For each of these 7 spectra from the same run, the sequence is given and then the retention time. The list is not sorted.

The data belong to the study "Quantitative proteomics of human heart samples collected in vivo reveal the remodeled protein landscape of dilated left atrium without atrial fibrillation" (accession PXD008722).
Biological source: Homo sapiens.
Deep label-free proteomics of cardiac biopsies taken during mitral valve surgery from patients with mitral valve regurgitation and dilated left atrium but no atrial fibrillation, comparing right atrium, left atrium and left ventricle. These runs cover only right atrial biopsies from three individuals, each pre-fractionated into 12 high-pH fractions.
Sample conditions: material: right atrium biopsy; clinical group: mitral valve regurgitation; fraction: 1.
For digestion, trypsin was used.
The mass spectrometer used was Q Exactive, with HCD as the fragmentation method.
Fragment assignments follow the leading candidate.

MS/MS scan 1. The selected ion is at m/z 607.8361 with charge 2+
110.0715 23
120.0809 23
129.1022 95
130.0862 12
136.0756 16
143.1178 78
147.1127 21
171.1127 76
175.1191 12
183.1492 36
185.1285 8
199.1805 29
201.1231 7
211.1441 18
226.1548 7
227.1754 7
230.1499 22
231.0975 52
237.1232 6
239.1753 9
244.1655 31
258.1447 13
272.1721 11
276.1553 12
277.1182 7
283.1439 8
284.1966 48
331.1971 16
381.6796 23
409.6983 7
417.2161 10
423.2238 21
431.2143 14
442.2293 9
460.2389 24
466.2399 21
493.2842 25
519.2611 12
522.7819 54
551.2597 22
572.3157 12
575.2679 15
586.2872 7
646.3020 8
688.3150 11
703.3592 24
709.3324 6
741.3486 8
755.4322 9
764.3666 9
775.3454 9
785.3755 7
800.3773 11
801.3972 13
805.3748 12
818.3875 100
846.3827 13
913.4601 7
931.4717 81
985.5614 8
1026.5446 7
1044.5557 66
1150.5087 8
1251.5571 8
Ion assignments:
  129.1022 y1-H2O+
  130.0862 y1-NH3+
  143.1178 a2+
  147.1127 y1+
  171.1127 b2+
  199.1805 LI-CO internal
  226.1548 y2-H2O+
  227.1754 LI internal
  244.1655 y2+
  284.1966 b3+
  331.1971 y3+
  409.6983 y7++
  442.2293 y4-H2O+
  460.2389 y4+
  466.2399 y8++
  522.7819 y9++
  572.3157 y10++
  575.2679 y5+
  703.3592 y6+
  755.4322 b7+
  800.3773 y7-H2O+
  818.3875 y7+
  913.4601 y8-H2O+
  931.4717 y8+
  1026.5446 y9-H2O+
  1044.5557 y9+
Rank 1: AVLIDKDQ[Deamidated]SPK
Assignment confidence: confident
Other contenders: none
Recorded at 17.7 min

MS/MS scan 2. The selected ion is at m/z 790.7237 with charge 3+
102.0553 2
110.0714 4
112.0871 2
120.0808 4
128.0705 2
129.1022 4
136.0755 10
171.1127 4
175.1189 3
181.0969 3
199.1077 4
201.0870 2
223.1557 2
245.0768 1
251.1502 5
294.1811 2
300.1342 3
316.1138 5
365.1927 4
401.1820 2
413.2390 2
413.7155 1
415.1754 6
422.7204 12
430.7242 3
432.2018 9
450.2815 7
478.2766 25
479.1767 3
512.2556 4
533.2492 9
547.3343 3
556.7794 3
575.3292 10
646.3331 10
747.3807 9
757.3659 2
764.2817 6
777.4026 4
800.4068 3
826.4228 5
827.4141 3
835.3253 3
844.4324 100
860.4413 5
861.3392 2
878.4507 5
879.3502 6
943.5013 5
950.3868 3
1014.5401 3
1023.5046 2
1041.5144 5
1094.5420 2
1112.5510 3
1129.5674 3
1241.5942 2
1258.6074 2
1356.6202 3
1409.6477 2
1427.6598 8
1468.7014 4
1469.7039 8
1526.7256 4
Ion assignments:
  102.0553 imm E
  110.0714 imm H
  112.0871 imm R-NH3
  136.0755 imm Y
  171.1127 LG internal
  175.1189 y1+
  181.0969 PT-H2O internal
  199.1077 PT internal
  201.0870 AE internal
  223.1557 a2+
  245.0768 ED internal
  251.1502 b2+
  300.1342 PW[Oxidation] internal
  316.1138 AED internal
  365.1927 b4+
  401.1820 PW[Oxidation]T internal
  413.2390 PTLT internal
  413.7155 y7-H2O++
  415.1754 y3-NH3+
  422.7204 y7++
  430.7242 b8-H2O++
  432.2018 y3+
  450.2815 a5+
  478.2766 b5+
  479.1767 YAED internal
  512.2556 b9-H2O++
  533.2492 y4+
  547.3343 a6+
  556.7794 b10++
  575.3292 b6+
  646.3331 y5+
  747.3807 y6+
  777.4026 b7+
  826.4228 y7-H2O+
  827.4141 y7-NH3+
  844.4324 y7+
  860.4413 b8-H2O+
  878.4507 b8+
  943.5013 y8+
  1014.5401 y9+
  1023.5046 b9-H2O+
  1041.5144 b9+
  1094.5420 b10-H2O+
  1112.5510 b10+
  1129.5674 y10+
  1241.5942 b11+
  1258.6074 y11+
  1356.6202 b12+
  1409.6477 b13-H2O+
  1427.6598 b13+
  1526.7256 b14+
Rank 1: HLGGIPW[Oxidation]TYAEDAVPTLTPC[Carbamidomethyl]R
Assignment confidence: fairly confident
Other contenders: none
Recorded at 52.3 min

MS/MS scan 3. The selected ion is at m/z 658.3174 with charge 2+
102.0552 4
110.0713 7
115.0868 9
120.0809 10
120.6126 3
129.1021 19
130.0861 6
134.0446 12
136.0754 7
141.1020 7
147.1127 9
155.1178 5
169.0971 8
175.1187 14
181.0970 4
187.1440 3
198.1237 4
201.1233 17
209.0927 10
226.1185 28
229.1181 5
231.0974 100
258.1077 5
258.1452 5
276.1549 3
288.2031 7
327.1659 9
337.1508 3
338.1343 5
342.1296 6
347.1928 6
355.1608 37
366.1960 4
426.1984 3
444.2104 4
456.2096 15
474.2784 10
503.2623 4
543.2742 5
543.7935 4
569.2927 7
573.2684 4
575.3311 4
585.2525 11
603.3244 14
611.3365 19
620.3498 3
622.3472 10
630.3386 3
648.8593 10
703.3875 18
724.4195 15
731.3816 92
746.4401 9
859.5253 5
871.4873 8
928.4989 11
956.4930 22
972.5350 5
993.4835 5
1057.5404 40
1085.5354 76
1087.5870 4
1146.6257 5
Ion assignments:
  102.0552 imm E
  120.0809 imm F
  134.0446 y1+
  198.1237 QP-CO internal
  226.1185 QP internal
  231.0974 y2+
  258.1077 QE internal
  337.1508 PQE-H2O internal
  342.1296 y3-H2O+
  355.1608 PQE internal
  366.1960 b6++
  543.2742 b9++
  575.3311 a5+
  585.2525 y5+
  603.3244 b5+
  703.3875 a6+
  731.3816 b6+
  928.4989 a8+
  956.4930 b8+
  1057.5404 a9+
  1085.5354 b9+
Rank 1: VREAFQPQEPD
Assignment confidence: confident
Other contenders: none
Recorded at 24.4 min

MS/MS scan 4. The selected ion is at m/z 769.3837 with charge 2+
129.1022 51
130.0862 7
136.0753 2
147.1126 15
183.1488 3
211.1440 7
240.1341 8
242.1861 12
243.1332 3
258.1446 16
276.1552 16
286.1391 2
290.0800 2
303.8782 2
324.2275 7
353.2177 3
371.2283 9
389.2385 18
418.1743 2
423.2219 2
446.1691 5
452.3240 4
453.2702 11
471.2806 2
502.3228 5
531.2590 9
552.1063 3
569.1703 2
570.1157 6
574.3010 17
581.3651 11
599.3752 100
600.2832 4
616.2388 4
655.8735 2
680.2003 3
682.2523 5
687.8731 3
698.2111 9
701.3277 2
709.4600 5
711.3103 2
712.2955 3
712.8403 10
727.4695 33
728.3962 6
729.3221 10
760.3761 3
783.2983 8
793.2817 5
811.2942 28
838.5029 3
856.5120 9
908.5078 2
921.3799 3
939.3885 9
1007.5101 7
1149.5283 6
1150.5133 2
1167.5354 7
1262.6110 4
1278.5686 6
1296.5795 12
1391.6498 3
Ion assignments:
  129.1022 y1-H2O+
  130.0862 y1-NH3+
  147.1126 y1+
  183.1488 PL-CO internal
  211.1440 PL internal
  242.1861 b2+
  243.1332 LE internal
  258.1446 y2-H2O+
  276.1552 y2+
  290.0800 EC[Carbamidomethyl] internal
  324.2275 PLL internal
  353.2177 b3-H2O+
  371.2283 b3+
  389.2385 y3+
  418.1743 KEC[Carbamidomethyl] internal
  452.3240 KPLL internal
  453.2702 PLLE internal
  502.3228 y4+
  531.2590 b4+
  569.1703 KEC[Carbamidomethyl]C[Trioxidation] internal
  570.1157 EC[Carbamidomethyl]C[Trioxidation]E internal
  581.3651 y5-H2O+
  599.3752 y5+
  682.2523 b5+
  709.4600 y6-H2O+
  712.8403 y11++
  727.4695 y6+
  760.3761 parent-H2O++
  783.2983 a6+
  793.2817 b6-H2O+
  811.2942 b6+
  838.5029 y7-H2O+
  856.5120 y7+
  921.3799 b7-H2O+
  939.3885 b7+
  1007.5101 y8+
  1149.5283 b9+
  1150.5133 y9-NH3+
  1167.5354 y9+
  1262.6110 b10+
  1278.5686 y10-H2O+
  1296.5795 y10+
  1391.6498 b11+
Rank 1: LKEC[Carbamidomethyl]C[Trioxidation]EKPLLEK
Assignment confidence: fairly confident
Other contenders: none
Recorded at 21.0 min

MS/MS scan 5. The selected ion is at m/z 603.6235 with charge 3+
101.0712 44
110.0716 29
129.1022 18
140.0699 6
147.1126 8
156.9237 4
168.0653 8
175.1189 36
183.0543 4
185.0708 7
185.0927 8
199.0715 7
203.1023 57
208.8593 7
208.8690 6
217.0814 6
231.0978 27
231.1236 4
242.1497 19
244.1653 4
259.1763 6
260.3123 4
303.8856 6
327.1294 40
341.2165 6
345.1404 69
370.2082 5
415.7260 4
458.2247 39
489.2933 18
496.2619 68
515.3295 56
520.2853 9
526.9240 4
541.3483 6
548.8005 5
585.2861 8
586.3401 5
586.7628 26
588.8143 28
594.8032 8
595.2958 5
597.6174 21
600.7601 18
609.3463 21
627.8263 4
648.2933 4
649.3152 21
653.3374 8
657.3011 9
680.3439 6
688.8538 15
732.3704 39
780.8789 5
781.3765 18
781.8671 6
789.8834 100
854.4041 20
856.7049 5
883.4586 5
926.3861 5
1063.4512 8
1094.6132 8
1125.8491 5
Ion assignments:
  110.0716 imm H
  175.1189 y1+
  185.0927 PS internal
  203.1023 a2+
  231.0978 b2+
  496.2619 y4+
  520.2853 y8++
  526.9240 y13+++
  588.8143 y9++
  597.6174 parent-H2O+++
  600.7601 b10++
  609.3463 y5+
  648.2933 b11-H2O++
  653.3374 y10++
  657.3011 b11++
  680.3439 y11-NH3++
  688.8538 y11++
  732.3704 y12++
  780.8789 y13-H2O++
  781.3765 y13-NH3++
  789.8834 y13++
  854.4041 y14++
  883.4586 y7+
  926.3861 b8+
  1063.4512 b9+
Rank 1: TEDSAEHRHHLPSHR
Assignment confidence: confident
Other contenders: none
Recorded at 6.3 min

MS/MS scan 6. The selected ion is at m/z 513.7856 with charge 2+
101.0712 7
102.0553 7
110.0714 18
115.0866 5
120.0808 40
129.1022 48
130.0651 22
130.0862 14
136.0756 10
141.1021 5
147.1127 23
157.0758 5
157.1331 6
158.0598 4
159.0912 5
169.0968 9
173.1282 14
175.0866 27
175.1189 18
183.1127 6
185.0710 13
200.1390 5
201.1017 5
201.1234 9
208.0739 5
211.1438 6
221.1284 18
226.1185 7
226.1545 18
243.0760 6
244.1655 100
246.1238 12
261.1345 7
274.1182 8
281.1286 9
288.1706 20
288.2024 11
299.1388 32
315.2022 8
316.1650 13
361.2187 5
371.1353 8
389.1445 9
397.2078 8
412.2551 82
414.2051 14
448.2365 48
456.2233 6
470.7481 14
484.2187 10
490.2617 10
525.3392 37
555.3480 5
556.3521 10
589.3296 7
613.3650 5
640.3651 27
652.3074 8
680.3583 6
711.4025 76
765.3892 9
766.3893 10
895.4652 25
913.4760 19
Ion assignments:
  129.1022 y1-H2O+
  130.0862 y1-NH3+
  141.1021 PA-CO internal
  147.1127 y1+
  159.0912 imm W
  169.0968 PA internal
  211.1438 IP internal
  226.1545 y2-H2O+
  244.1655 y2+
  246.1238 W[Oxidation]A-CO internal
  274.1182 W[Oxidation]A internal
  288.1706 a2+
  315.2022 y3+
  316.1650 b2+
  389.1445 W[Oxidation]AD internal
  397.2078 ADIP internal
  412.2551 y4+
  448.2365 y8-H2O++
  484.2187 b4-H2O+
  525.3392 y5+
  640.3651 y6+
  711.4025 y7+
  765.3892 b7-H2O+
  895.4652 y8-H2O+
  913.4760 y8+
Rank 1: IW[Oxidation]ADIPAPK
Assignment confidence: fairly confident
Other contenders: none
Recorded at 36.3 min

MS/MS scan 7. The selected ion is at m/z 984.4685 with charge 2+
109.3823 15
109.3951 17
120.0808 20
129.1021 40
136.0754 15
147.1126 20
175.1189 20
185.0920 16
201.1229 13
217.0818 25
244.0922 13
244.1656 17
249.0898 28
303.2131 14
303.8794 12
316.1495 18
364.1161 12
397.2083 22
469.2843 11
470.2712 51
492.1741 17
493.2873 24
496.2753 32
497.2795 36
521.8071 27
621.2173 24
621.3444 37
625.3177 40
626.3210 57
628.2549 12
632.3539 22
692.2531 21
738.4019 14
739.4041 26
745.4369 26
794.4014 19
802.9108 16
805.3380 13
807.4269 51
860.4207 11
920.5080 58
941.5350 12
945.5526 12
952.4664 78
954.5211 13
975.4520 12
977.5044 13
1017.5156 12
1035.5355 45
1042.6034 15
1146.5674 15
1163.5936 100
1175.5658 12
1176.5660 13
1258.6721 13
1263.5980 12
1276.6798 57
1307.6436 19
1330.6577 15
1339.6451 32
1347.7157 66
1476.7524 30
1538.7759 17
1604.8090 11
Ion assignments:
  129.1021 y1-H2O+
  147.1126 y1+
  185.0920 b2-CH4SO+
  217.0818 TD internal
  244.0922 DQ internal
  249.0898 b2+
  303.2131 y2+
  364.1161 b3+
  492.1741 b4+
  493.2873 y3+
  621.2173 b5+
  621.3444 y4+
  628.2549 b6-CH4SO+
  692.2531 b6+
  794.4014 y12-NH3++
  802.9108 y12++
  805.3380 b7+
  807.4269 y5+
  860.4207 y13++
  920.5080 y6+
  952.4664 parent-CH4SO++
  975.4520 parent-H2O++
  1017.5156 y7-H2O+
  1035.5355 y7+
  1146.5674 y8-NH3+
  1163.5936 y8+
  1258.6721 y9-H2O+
  1276.6798 y9+
  1347.7157 y10+
  1476.7524 y11+
  1604.8090 y12+
Rank 1: M[Oxidation]TDQEAIQDLWQW[Trp->Kynurenin]RK
Assignment confidence: fairly confident
Other contenders: none
Recorded at 51.3 min